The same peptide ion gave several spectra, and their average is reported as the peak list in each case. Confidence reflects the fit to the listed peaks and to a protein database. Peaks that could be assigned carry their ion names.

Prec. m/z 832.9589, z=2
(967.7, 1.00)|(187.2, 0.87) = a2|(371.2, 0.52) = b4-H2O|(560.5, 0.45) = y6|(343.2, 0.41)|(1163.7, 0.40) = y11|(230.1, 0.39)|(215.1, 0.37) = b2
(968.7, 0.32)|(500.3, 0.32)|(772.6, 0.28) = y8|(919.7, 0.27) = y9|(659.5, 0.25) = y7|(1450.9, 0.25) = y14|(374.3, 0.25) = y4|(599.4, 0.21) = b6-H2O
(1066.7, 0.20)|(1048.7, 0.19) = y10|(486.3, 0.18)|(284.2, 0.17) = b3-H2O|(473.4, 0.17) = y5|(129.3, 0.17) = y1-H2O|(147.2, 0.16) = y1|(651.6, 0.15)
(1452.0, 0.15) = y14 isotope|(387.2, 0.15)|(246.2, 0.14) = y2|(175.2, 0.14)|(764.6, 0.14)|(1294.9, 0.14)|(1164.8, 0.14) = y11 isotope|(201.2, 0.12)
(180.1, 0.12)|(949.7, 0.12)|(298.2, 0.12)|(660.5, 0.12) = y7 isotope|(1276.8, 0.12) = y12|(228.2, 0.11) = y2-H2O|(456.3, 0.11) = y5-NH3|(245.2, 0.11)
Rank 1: TLSSLDEFLVSVGAVK, high
PTMs: none
Chemical formula: C75H125N17O25
Calculated monoisotopic mass: 1663.9033 Da
Explained intensity: 59%
Order not fixed by the main ion series: T1-L2, G13-A14

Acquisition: This one is from Zea mays. Fragmentation method: HCD. Expect fragment mass errors of up to 0.5 m/z.